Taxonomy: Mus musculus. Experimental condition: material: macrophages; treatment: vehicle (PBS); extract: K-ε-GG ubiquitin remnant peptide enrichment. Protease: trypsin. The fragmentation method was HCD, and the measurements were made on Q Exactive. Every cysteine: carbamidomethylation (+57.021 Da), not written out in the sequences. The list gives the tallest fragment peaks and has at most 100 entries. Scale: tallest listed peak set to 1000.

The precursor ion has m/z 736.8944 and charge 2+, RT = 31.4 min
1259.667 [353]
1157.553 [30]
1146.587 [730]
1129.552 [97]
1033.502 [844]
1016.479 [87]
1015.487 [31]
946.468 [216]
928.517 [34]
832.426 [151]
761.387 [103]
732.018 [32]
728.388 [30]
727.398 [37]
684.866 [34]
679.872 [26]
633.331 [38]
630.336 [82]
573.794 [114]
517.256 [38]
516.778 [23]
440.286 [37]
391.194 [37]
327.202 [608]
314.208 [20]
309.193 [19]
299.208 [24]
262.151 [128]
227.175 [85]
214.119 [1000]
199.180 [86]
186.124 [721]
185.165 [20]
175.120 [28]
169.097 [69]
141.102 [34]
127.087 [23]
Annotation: 175.120 y1+ +R, 262.151 y2+ +S, 391.194 y3+ +E, 1259.667 y9+, 630.336 y9++, 214.119 b2+ +VN, 186.124 a2+, 728.388 precursor-NH3++
Assignment: VNDLRK[GG]ELESR, probability 80% / VNLDRK[GG]ELESR, probability 15%
These differ by one swap of neighbours.
Neutral mass: 1471.774 Da